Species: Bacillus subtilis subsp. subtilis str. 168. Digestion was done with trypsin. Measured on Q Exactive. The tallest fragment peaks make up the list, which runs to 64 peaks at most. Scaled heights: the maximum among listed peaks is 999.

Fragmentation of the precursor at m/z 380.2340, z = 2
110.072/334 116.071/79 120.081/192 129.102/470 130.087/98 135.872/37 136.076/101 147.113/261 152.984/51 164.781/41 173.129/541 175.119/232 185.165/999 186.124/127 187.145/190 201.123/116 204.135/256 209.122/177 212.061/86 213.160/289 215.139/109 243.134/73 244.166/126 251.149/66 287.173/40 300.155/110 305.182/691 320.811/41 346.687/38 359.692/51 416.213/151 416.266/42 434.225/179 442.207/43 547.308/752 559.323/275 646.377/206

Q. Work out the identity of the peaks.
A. 147.113: y1 +K, 204.135: y2 +G, 305.182: y3 +T, 434.225: y4 +E, 547.308: y5 +I, 646.377: y6 +V, 213.160: b2 +IV, 129.102: y1-H2O, 130.087: y1-NH3, 186.124: y2-H2O, 287.173: y3-H2O, 416.213: y4-H2O, 185.165: a2, 215.139: internal IE-CO, 243.134: internal IE

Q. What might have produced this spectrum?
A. IVIETGK [0.99]

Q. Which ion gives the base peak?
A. m/z 185.165: a2, the first 2 residues (IV), charge 1+, minus CO.